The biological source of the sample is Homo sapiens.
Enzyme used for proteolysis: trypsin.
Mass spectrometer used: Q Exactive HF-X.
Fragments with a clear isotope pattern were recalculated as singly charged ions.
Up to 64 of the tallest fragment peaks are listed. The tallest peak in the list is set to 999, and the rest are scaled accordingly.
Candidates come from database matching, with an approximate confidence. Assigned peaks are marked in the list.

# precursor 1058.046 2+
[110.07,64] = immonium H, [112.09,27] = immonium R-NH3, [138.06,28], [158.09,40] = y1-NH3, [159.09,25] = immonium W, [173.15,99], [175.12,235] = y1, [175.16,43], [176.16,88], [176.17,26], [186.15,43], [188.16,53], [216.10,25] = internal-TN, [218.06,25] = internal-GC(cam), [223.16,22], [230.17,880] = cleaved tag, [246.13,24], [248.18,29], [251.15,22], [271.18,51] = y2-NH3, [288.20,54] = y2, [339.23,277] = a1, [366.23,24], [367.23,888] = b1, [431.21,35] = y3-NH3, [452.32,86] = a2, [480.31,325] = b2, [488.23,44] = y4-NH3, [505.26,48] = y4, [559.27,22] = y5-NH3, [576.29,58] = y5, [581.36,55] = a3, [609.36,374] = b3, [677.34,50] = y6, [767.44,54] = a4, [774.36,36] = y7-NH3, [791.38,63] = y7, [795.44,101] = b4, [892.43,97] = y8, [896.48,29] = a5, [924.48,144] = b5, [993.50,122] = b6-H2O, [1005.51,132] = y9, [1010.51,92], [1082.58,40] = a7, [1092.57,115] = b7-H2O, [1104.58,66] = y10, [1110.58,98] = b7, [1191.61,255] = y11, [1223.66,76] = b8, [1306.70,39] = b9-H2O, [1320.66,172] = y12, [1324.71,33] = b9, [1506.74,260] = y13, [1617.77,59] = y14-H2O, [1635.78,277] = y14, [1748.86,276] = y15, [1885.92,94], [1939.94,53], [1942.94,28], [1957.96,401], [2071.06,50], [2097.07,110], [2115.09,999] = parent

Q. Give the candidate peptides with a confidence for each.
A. (tmt)-HIEWESVLTNTAGC(cam)LR (almost certain, 99%)

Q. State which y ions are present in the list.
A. y1, y2, y4, y5, y6, y7, y8, y9, y10, y11, y12, y13, y14 and y15.

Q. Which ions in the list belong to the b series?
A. b1, b2, b3, b4, b5, b7, b8 and b9.

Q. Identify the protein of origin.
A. Catenin delta-1 (CTNND1, O60716), residues 520 to 535.

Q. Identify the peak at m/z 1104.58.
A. The peak at m/z 1104.58 comes from y10, that is, the last 10 residues (VLTNTAGCLR), charge 1+.